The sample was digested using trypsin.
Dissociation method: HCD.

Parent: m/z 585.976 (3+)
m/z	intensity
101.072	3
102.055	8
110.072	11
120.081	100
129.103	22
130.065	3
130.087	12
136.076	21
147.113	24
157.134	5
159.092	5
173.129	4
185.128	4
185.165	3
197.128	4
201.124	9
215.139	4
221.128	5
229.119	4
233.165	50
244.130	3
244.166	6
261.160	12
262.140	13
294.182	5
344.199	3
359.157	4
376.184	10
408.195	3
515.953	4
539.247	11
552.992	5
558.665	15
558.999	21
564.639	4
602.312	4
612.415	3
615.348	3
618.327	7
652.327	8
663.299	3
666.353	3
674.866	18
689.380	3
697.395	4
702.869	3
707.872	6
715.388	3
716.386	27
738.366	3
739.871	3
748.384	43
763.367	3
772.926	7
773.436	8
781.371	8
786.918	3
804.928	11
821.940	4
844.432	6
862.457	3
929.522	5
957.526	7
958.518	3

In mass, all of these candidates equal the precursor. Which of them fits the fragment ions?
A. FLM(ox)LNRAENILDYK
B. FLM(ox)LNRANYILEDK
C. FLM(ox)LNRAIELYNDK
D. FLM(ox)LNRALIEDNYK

C, sequence FLM(ox)LNRAIELYNDK.

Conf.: very strong
Fragment assignments:
102.055	imm E
120.081	imm F
129.103	y1-H2O
130.087	y1-NH3
136.076	imm Y
147.113	y1
157.134	internal AI-CO
185.128	internal AI
233.165	a2
244.130	y2-H2O
261.160	b2
262.140	y2
344.199	b3-CH4SO
359.157	y3-NH3
376.184	y3
408.195	b3
539.247	y4
564.639	precursor-CH4SO+++
618.327	y10++
652.327	y5
666.353	y11-NH3++
674.866	y11++
716.386	y12-CH4SO++
739.871	y12-NH3++
748.384	y12++
763.367	y6-H2O
772.926	y13-CH4SO++
781.371	y6
804.928	y13++
862.457	b7
957.526	b8-H2O
958.518	b8-NH3